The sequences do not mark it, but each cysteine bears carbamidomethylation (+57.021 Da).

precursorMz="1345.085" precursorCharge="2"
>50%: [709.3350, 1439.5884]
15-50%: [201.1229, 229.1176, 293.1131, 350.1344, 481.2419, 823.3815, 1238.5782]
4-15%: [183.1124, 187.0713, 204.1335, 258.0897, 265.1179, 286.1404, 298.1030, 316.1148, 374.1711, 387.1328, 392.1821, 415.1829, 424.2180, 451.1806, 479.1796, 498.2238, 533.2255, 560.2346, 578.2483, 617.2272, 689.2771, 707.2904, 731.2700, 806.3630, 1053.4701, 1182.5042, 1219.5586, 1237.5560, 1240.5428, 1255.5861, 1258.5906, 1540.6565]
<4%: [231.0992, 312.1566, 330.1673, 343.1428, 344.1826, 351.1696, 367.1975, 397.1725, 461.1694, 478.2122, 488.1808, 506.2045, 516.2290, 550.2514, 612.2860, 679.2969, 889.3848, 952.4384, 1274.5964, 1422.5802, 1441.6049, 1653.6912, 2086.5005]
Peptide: EVYEGEVTELTPCETENPMGGYGK [99%]
Modified residues: only the fixed ones | Calculated monoisotopic mass: 2688.1571 Da | Protein match: RuvB-like 1 (RUVBL1, Q9Y265) | Location: 129-152 | Species: Homo sapiens | Neutral mass: 2688.155 Da | Residues whose order the peaks leave open: E1-V2, E4-G5, T8-L10, P12-C13, T15-E16, G23-K24
Ion assignments:
204.1335: y2+
367.1975: y3+
424.2180: y4+
481.2419: y5+
612.2860: y6+
709.3350: y7+
823.3815: y8+
1053.4701: y10+
1182.5042: y11+
1439.5884: y13+
1540.6565: y14+
229.1176: b2+
392.1821: b3+
578.2483: b5+
707.2904: b6+
806.3630: b7+
1422.5802: y13-NH3+
374.1711: b3-H2O+
560.2346: b5-H2O+
689.2771: b6-H2O+
889.3848: b8-H2O+
201.1229: a2+
550.2514: a5+
679.2969: a6+
187.0713: internal EG
231.0992: internal TE
258.0897: internal PC
265.1179: internal YE-CO
286.1404: internal GEV
293.1131: internal YE
298.1030: internal EGE-H2O
312.1566: internal EVT-H2O
316.1148: internal EGE
330.1673: internal EVT
343.1428: internal NPM
344.1826: internal TEL
350.1344: internal YEG
387.1328: internal PCE
415.1829: internal EGEV
479.1796: internal YEGE
488.1808: internal TPCE
506.2045: internal PMGGY
617.2272: internal PCETE
731.2700: internal PCETEN

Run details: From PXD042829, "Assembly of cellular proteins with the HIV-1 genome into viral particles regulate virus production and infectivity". The sample was obtained from Homo sapiens. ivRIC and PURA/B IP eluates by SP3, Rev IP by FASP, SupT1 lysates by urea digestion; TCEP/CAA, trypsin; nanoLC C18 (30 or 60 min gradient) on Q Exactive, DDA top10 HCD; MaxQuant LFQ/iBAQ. Sample details: strain: SupT1; material: Flag immunoprecipitate from cell lysate. Enzyme: trypsin. Run on Q Exactive. These are deconvoluted peaks, so an ion of higher charge, the precursor included, can appear at its 1+ m/z.